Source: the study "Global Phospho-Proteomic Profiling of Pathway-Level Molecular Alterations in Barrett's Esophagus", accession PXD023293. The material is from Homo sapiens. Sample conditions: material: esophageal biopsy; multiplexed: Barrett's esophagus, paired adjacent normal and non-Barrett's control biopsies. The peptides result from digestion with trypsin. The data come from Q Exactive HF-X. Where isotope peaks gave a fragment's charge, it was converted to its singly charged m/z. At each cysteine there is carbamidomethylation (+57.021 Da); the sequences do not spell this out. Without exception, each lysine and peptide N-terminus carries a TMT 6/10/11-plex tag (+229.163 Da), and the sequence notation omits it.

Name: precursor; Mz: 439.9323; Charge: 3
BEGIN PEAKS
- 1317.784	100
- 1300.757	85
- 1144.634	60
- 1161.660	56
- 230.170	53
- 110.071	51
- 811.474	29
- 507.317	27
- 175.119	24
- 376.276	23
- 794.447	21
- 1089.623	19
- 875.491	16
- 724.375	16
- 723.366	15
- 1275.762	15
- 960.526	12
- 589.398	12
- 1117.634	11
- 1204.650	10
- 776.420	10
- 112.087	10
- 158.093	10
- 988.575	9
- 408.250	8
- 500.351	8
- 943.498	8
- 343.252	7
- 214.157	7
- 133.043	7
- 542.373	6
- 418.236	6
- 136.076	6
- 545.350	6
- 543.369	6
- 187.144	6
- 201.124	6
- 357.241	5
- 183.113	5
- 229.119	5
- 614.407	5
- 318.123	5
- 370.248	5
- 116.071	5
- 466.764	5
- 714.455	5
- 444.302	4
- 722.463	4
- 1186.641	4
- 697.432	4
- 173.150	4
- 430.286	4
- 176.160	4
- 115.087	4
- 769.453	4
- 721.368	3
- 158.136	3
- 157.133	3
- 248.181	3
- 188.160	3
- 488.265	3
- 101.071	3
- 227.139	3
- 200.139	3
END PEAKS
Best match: RRPGDMK (prob. 0.90)
Mods: only the fixed ones | Error: -0.2 ppm | Intensity explained: 32% | Bonds covered: 4 of 6 | Source protein: Oxygen-dependent coproporphyrinogen-III oxidase, mitochondrial (CPOX, P36551) | Position in protein: 143-149 | Precursor neutral mass: 1316.775 Da
Fragment matches: 376.276 (y1); 507.317 (y2); 776.420 (y5); 466.764 (y6 2+); 542.373 (b2); 811.474 (b5); 794.447 (b5-NH3); 1317.784 (p); 112.087 (immonium R-NH3); 230.170 (cleaved tag)